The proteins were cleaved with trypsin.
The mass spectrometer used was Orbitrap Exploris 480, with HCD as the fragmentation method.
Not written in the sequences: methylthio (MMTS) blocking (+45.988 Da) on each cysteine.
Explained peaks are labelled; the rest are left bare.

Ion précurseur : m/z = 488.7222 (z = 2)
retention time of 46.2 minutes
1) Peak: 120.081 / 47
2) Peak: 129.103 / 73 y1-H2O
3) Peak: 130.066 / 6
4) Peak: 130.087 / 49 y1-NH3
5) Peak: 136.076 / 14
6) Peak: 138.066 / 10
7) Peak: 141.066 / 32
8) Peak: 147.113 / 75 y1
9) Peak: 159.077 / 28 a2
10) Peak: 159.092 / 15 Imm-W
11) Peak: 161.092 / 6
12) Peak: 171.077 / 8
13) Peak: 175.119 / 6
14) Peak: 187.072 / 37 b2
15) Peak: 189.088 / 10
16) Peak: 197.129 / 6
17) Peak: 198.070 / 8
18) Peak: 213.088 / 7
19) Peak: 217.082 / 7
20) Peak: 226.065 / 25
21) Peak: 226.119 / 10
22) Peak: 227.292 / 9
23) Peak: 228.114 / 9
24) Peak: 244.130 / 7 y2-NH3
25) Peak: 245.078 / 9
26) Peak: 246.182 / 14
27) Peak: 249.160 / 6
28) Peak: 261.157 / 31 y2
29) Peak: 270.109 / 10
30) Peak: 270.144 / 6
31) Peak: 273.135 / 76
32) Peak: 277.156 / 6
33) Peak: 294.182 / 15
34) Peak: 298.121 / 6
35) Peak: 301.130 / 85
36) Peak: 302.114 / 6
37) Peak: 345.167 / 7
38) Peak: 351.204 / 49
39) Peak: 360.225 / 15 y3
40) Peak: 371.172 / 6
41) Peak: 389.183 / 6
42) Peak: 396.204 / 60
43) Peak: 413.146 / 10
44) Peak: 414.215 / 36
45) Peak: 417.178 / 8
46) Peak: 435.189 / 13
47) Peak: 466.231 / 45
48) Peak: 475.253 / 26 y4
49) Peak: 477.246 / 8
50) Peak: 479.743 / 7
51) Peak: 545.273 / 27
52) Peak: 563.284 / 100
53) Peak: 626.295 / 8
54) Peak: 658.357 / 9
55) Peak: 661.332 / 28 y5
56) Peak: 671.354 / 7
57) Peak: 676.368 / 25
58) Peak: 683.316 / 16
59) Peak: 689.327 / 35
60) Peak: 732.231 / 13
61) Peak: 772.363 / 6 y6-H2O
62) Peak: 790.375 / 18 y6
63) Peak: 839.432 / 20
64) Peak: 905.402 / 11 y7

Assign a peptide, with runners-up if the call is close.
ADEWDVNK
Estimated probability: 99%
Competing matches: n/a

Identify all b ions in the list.
b2.

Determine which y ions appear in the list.
y1, y2, y3, y4, y5, y6 and y7.

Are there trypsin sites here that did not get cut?
Missed cleavages: none.